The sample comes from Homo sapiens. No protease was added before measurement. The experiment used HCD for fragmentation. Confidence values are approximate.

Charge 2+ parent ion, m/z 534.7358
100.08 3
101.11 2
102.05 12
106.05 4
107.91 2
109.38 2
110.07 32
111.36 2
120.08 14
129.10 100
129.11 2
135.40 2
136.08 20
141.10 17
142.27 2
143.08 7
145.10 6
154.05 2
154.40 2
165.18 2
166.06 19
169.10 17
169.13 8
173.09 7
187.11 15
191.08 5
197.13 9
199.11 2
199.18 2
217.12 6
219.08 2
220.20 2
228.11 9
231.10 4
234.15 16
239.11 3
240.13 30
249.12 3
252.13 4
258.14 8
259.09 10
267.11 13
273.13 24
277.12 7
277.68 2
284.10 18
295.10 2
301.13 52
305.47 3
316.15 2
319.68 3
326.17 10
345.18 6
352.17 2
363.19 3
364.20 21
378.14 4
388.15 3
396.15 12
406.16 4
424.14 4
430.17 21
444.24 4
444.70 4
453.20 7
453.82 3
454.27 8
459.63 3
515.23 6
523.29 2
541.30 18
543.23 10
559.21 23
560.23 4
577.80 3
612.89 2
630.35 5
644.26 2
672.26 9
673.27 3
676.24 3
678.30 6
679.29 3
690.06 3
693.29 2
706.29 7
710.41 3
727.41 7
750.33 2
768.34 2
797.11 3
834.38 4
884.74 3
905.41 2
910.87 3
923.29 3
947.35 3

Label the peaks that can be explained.
y1 106.05, y2 234.15, y3 363.19, y6 768.34, y7 905.41, y7++ 453.20, b2 301.13, b3 430.17, b4 559.21, b5 706.29, y2-NH3 217.12, y3-H2O 345.18, y6-H2O 750.33, a2 273.13, HEE-H2O internal 378.14, EEF-H2O internal 388.15, HEE internal 396.15, EEF internal 406.16, imm K 101.11, imm E 102.05, imm H 110.07, imm F 120.08, imm Y 136.08

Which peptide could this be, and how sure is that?
YHEEFEKS
Probability: 0.99

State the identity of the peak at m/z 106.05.
At m/z 106.05: y1, corresponding to the last residue (S), charge 1+.

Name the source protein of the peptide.
LIM and SH3 domain protein 1 (LASP1, Q14847), residues 122 to 129.

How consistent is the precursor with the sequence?
Computed m/z 534.7353, giving +1.0 ppm error.